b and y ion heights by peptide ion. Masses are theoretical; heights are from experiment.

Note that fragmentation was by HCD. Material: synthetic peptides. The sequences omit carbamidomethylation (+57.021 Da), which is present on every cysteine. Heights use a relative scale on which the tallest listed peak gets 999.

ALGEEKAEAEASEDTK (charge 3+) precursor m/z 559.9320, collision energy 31
147.11 160 <y1>
185.13 270 <b2>
242.15 30 <b3>
248.16 280 <y2>
363.19 60 <y3>
492.23 60 <y4>
550.27 20 <b11 2+>
579.26 180 <y5>
589.78 120 <y11 2+>
650.30 220 <y6>
654.30 130 <y12 2+>
658.30 20 <b13 2+>
699.37 20 <b7>
718.82 40 <y13 2+>
747.33 999 <y14 2+>
779.34 100 <y7>
803.88 80 <y15 2+>
828.41 40 <b8>
850.38 140 <y8>
899.45 30 <b9>
979.42 140 <y9>
1028.49 30 <b10>
1050.46 200 <y10>
1178.55 30 <y11>

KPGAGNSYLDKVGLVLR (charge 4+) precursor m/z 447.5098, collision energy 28
175.12 80 <y1>
194.14 20 <y3 2+>
226.15 30 <b2>
250.68 10 <y4 2+>
263.14 10 <b6 2+>
283.18 10 <b3>
288.20 150 <y2>
306.66 40 <b7 2+>
338.22 40 <y9 3+>
354.21 30 <b4>
387.27 200 <y3>
392.58 30 <y10 3+>
392.77 270 <y7 2+>
411.24 100 <b5>
450.29 460 <y8 2+>
500.36 70 <y4>
506.83 999 <y9 2+>
525.28 200 <b6>
557.38 799 <y5>
588.36 220 <y10 2+>
612.31 400 <b7>
631.88 70 <y11 2+>
644.34 40 <b13 2+>
656.45 490 <y6>
775.37 80 <b8>
784.54 70 <y7>
888.46 10 <b9>
899.57 70 <y8>
1003.48 20 <b10>
1012.65 10 <y9>

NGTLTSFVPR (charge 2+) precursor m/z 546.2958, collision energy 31
172.07 130 <b2>
175.12 100 <y1>
272.17 340 <y2>
273.12 200 <b3>
371.24 100 <y3>
386.20 20 <b4>
518.31 180 <y4>
605.34 549 <y5>
706.39 999 <y6>
819.47 629 <y7>
920.52 130 <y8>
977.54 40 <y9>

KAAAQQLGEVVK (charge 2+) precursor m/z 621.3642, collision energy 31
147.11 642 <y1>
200.14 214 <b2>
246.18 642 <y2>
271.18 214 <b3>
342.21 214 <b4>
345.25 214 <y3>
449.24 214 <b9 2+>
470.27 71 <b5>
498.78 143 <b10 2+>
531.31 428 <y5>
598.33 143 <b6>
644.40 357 <y6>
711.41 214 <b7>
768.44 143 <b8>
772.46 357 <y7>
897.48 856 <b9>
900.51 357 <y8>
971.55 571 <y9>
996.55 999 <b10>
1042.59 999 <y10>
1095.62 428 <b11>
1113.63 856 <y11>

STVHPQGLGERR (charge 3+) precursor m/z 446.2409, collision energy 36
166.11 40 <y2 2+>
175.12 190 <y1>
189.09 90 <b2>
331.22 70 <y2>
344.20 30 <y6 2+>
408.23 80 <y7 2+>
425.21 20 <b4>
439.23 40 <b9 2+>
456.75 999 <y8 2+>
517.28 40 <y4>
525.28 140 <y9 2+>
574.82 50 <y10 2+>
687.39 70 <y6>
815.45 40 <y7>
912.50 50 <y8>

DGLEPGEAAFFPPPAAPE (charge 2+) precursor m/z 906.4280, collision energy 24
148.06 60 <y1>
245.11 999 <y2>
286.14 40 <b3>
316.15 100 <y3>
387.19 20 <y4>
415.18 80 <b4>
484.24 10 <y5>
581.29 80 <y6>
678.35 480 <y7>
698.30 20 <b7>
769.34 50 <b8>
825.41 80 <y8>
840.37 30 <b9>
987.44 70 <b10>
1043.52 20 <y10>
1134.51 330 <b11>
1231.56 30 <b12>
1397.67 30 <y14>
1567.74 50 <b16>

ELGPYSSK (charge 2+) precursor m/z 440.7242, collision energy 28
147.11 80 <y1>
234.14 180 <y2>
243.13 70 <b2>
291.15 569 <y5 2+>
319.66 559 <y6 2+>
321.18 549 <y3>
376.20 30 <y7 2+>
484.24 350 <y4>
581.29 230 <y5>
638.31 999 <y6>
751.40 30 <y7>

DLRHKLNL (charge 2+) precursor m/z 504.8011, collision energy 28
132.10 40 <y1>
229.12 230 <b2>
246.14 370 <y2>
325.69 190 <b5 2+>
359.23 80 <y3>
382.23 450 <b6 2+>
385.22 130 <b3>
390.75 170 <y6 2+>
439.25 639 <b7 2+>
447.29 999 <y7 2+>
487.32 50 <y4>
522.28 170 <b4>
624.38 70 <y5>
650.37 370 <b5>
763.46 430 <b6>
780.48 50 <y6>
877.50 10 <b7>

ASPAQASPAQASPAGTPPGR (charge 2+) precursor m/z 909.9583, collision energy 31
175.12 30 <y1>
256.13 60 <b3>
327.17 90 <b4>
329.19 60 <y3>
426.25 779 <y4>
455.22 290 <b5>
526.26 160 <b6>
584.32 70 <y6>
603.81 60 <y13 2+>
613.29 130 <b7>
647.33 30 <y14 2+>
655.35 30 <y7>
746.88 20 <y16 2+>
752.40 370 <y8>
781.38 40 <b9>
782.40 20 <y17 2+>
830.92 190 <y18 2+>
839.44 260 <y9>
874.44 20 <y19 2+>
909.44 50 <b10>
910.47 290 <y10>
980.48 30 <b11>
1038.53 90 <y11>
1067.51 40 <b12>
1109.57 70 <y12>
1206.62 999 <y13>
1235.60 30 <b14>
1293.65 420 <y14>
1364.69 270 <y15>
1393.67 20 <b16>
1492.75 50 <y16>
1563.79 10 <y17>

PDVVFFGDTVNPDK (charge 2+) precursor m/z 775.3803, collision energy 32
147.11 50 <y1>
213.09 919 <b2>
262.14 50 <y2>
312.16 999 <b3>
359.19 340 <y3>
411.22 210 <b4>
473.24 260 <y4>
558.29 80 <b5>
572.30 50 <y5>
673.35 120 <y6>
705.36 20 <b6>
788.38 40 <y7>
845.40 280 <y8>
992.47 340 <y9>
1139.54 450 <y10>
1238.61 180 <y11>
1337.67 50 <y12>
1452.70 40 <y13>

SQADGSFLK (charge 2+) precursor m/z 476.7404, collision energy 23
147.11 50 <y1>
216.10 729 <b2>
260.20 30 <y2>
287.14 90 <b3>
402.16 20 <b4>
407.27 20 <y3>
433.22 50 <y8 2+>
494.30 10 <y4>
551.32 110 <y5>
666.35 210 <y6>
737.38 999 <y7>

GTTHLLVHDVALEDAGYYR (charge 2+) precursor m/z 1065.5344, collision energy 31
175.12 110 <y1>
338.18 40 <y2>
397.18 430 <b4>
501.25 20 <y3>
510.27 819 <b5>
558.27 60 <y4>
572.81 10 <b11 2+>
623.35 709 <b6>
629.30 799 <y5>
693.87 20 <b13 2+>
704.83 50 <y12 2+>
722.42 490 <b7>
744.33 150 <y6>
859.48 120 <b8>
867.45 50 <y15 2+>
873.37 80 <y7>
935.98 100 <y16 2+>
974.51 140 <b9>
986.46 150 <y8>
1057.49 300 <y9>
1073.57 110 <b10>
1144.61 60 <b11>
1156.56 370 <y10>
1257.69 50 <b12>
1271.59 340 <y11>
1386.74 30 <b13>
1408.65 999 <y12>
1501.76 90 <b14>
1507.72 569 <y13>
1620.80 470 <y14>
1733.89 140 <y15>

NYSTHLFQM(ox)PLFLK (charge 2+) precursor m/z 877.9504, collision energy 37
147.11 999 <y1>
260.20 799 <y2>
278.11 839 <b2>
365.15 160 <b3>
407.27 699 <y3>
432.21 20 <b7 2+>
496.24 340 <b8 2+>
520.35 100 <y4>
569.75 330 <b9 2+>
603.25 659 <b5>
617.40 979 <y5>
645.36 30 <y10 2+>
716.34 839 <b6>
764.44 50 <y6>
863.40 549 <b7>
892.50 40 <y7>
991.46 649 <b8>
1039.56 140 <y8>
1138.50 569 <b9>
1152.65 40 <y9>
1289.71 30 <y10>
1348.64 30 <b11>
1390.76 30 <y11>

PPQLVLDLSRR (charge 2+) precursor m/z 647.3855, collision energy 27
175.12 879 <y1>
323.17 80 <b3>
418.25 50 <y3>
436.26 90 <b4>
531.34 919 <y4>
535.32 180 <b5>
550.33 430 <y9 2+>
560.33 70 <b10 2+>
598.86 999 <y10 2+>
646.36 160 <y5>
759.45 120 <y6>
763.43 869 <b7>
858.52 90 <y7>
1119.65 549 <b10>